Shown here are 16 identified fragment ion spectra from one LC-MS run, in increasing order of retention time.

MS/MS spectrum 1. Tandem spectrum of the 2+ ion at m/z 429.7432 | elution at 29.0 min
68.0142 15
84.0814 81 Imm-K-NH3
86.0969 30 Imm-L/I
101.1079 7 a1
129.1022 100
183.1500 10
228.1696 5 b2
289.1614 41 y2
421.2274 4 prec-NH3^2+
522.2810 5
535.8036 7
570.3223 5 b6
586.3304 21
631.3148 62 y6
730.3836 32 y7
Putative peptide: KVGGIDNR
ID confidence: strong, 90%
Could also be: n/a

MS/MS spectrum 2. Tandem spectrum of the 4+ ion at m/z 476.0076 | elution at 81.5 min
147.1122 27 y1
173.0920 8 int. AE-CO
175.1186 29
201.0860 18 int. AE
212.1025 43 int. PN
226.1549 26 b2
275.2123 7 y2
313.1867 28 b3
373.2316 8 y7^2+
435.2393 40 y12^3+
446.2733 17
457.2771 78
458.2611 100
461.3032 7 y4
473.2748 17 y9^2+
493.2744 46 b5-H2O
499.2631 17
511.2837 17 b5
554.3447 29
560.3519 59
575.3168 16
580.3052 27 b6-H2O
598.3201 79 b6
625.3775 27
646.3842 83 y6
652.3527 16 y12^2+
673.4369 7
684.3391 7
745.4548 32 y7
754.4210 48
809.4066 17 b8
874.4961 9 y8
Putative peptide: KPSPTSPNFAEVGQSVKK
ID confidence: very strong, 99%
Could also be: n/a

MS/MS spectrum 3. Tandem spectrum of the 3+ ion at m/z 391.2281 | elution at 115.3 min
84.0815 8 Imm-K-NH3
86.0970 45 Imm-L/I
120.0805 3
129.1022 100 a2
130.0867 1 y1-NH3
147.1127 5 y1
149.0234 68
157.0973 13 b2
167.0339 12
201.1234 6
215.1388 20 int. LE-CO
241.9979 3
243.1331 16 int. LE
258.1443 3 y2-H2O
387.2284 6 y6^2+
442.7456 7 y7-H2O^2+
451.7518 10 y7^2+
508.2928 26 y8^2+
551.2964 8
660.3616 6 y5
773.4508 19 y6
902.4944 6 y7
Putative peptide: GVLELVREEK
ID confidence: very strong, 99%
Could also be: n/a

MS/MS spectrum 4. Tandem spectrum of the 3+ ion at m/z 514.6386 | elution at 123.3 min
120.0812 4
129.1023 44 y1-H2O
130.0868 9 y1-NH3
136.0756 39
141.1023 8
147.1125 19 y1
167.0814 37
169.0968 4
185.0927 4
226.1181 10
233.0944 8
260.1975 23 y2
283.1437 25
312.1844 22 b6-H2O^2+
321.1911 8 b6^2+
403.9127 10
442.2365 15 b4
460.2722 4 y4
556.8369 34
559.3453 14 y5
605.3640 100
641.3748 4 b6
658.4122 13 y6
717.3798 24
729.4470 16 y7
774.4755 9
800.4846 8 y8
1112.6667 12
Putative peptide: RGIDKATAAVVAELK
ID confidence: very strong, 99%
Could also be: n/a

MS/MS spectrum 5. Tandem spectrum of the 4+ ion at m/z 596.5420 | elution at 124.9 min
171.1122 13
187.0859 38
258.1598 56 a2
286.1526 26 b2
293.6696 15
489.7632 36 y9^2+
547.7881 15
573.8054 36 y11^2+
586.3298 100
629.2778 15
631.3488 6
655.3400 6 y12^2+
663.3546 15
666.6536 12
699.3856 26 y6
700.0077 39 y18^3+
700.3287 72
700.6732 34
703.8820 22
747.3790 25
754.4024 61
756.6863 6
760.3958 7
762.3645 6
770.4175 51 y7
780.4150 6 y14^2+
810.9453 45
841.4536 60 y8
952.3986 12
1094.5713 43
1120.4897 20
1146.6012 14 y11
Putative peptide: VWTNC(cam)YHLYPAHAAFGGYKK
ID confidence: strong, 90%
Could also be: n/a

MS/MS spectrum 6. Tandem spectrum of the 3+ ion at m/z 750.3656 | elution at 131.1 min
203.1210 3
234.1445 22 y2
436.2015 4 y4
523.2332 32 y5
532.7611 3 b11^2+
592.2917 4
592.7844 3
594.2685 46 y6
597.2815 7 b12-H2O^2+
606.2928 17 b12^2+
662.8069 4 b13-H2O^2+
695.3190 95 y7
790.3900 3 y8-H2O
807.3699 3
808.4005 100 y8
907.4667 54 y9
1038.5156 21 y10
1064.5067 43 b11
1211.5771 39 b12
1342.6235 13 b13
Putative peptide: ASVPHQQSTGAFMVLTASSDSK
ID confidence: strong, 90%
Could also be: n/a

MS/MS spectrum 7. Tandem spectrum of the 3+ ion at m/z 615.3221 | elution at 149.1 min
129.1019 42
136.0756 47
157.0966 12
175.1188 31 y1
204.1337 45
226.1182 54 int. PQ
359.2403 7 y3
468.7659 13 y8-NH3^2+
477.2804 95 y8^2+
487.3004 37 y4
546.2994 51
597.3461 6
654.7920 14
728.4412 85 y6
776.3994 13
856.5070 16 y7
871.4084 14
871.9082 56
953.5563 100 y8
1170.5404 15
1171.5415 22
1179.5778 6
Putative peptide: MGQQLTMTPQLQQAIR
ID confidence: strong, 90%
Could also be: n/a

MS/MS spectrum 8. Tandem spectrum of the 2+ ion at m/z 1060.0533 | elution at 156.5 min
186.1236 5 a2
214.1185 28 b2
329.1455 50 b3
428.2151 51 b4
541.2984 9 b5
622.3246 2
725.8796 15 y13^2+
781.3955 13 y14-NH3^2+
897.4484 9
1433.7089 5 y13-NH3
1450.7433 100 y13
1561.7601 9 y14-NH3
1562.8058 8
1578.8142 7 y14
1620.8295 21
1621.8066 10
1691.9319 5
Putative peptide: NVDVIQPGNGIMHQINLEK
ID confidence: strong, 90%
Could also be: n/a

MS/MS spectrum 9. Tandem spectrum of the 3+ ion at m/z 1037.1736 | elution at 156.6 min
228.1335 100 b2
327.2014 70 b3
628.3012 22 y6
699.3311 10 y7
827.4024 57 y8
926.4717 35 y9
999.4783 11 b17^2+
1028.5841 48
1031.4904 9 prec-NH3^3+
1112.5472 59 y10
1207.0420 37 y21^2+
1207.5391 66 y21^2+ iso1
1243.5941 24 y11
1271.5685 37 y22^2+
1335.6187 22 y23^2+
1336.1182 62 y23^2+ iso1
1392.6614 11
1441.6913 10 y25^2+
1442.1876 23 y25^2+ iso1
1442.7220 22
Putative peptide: VQVLKEPDRDPTSQSWMWVQASGPPDR
ID confidence: strong, 90%
Could also be: n/a

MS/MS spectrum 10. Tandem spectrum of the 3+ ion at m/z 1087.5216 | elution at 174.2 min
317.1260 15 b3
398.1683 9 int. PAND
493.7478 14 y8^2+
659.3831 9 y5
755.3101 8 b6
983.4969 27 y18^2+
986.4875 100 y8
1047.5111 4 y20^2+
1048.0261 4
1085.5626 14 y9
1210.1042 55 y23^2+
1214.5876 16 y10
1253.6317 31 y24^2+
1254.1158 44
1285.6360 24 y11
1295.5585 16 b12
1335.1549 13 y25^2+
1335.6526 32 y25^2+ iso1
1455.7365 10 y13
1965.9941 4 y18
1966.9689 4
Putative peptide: VGC(cam)FQYSPVEGAPANDLGLAEVPDDVKQER
ID confidence: strong, 90%
Could also be: n/a

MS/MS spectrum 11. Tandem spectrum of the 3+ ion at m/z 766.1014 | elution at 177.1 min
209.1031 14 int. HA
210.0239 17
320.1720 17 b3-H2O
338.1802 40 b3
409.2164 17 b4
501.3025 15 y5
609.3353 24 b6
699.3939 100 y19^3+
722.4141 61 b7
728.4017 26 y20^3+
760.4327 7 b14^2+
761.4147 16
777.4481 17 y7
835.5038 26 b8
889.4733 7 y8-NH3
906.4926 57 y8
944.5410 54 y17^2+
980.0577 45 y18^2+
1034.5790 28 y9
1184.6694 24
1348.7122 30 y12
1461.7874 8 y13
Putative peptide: LSHASLIIIDAQKEYLSGPLK
ID confidence: very strong, 99%
Could also be: n/a

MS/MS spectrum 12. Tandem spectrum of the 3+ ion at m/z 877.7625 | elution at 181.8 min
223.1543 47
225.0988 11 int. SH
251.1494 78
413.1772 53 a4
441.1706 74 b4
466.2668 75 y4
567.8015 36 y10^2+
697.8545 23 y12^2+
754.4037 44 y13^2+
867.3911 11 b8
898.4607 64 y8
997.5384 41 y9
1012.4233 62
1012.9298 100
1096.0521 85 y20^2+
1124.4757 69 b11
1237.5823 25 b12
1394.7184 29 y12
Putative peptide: TDSHPTIDAADLPYHVVAFDYGVK
ID confidence: strong, 90%
Could also be: n/a

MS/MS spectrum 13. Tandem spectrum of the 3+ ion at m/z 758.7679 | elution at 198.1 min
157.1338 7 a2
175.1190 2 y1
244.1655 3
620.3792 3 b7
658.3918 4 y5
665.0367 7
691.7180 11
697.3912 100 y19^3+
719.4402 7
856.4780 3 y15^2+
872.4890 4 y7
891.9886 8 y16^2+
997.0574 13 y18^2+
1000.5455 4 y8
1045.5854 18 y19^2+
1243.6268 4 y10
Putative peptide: AIPPLAGALVKNEQDVQLLER
ID confidence: very strong, 99%
Could also be: n/a

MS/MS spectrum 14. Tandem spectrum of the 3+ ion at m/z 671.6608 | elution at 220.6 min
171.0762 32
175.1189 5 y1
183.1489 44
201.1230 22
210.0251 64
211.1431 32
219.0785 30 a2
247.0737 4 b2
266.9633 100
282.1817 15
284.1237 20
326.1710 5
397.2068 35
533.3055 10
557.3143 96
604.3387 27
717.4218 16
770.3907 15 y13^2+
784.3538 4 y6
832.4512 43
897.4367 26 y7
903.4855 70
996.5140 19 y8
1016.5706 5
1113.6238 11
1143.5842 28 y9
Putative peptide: DMGGLPDALFVIDVEHER
ID confidence: strong, 90%
Could also be: n/a

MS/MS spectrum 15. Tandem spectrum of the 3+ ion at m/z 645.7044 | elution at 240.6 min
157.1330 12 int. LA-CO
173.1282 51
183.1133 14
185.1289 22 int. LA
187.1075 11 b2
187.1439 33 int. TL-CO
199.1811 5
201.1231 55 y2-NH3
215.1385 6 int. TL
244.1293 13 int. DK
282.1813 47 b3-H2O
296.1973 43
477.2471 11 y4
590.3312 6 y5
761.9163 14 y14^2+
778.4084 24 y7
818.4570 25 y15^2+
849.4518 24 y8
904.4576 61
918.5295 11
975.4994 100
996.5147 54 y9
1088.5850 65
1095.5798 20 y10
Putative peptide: VSILAIDKVFASTLMQAK
ID confidence: very strong, 99%
Could also be: n/a

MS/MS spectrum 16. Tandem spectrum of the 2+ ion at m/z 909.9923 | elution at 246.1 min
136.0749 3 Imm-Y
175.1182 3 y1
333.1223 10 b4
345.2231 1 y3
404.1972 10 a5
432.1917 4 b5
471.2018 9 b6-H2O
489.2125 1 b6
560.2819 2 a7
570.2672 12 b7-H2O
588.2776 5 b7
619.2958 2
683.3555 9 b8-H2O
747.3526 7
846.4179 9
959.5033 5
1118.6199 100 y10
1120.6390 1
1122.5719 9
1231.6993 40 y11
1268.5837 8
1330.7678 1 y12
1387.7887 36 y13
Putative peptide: SGMGVGVLPIYSAIEGLR
ID confidence: strong, 90%
Could also be: n/a

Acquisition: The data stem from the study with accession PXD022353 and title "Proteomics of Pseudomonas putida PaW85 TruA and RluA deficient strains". organism=Pseudomonas putida KT2440. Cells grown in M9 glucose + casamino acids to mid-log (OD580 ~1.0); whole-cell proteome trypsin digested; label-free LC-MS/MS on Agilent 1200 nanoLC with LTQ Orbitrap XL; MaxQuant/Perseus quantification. Sample conditions: strain: PaW85 (KT2440 isogenic); material: whole cells; genotype: truA deletion; medium: M9 glucose + casamino acids; time: mid-log phase. Digestion protease: trypsin. MS/MS acquired on LTQ Orbitrap XL.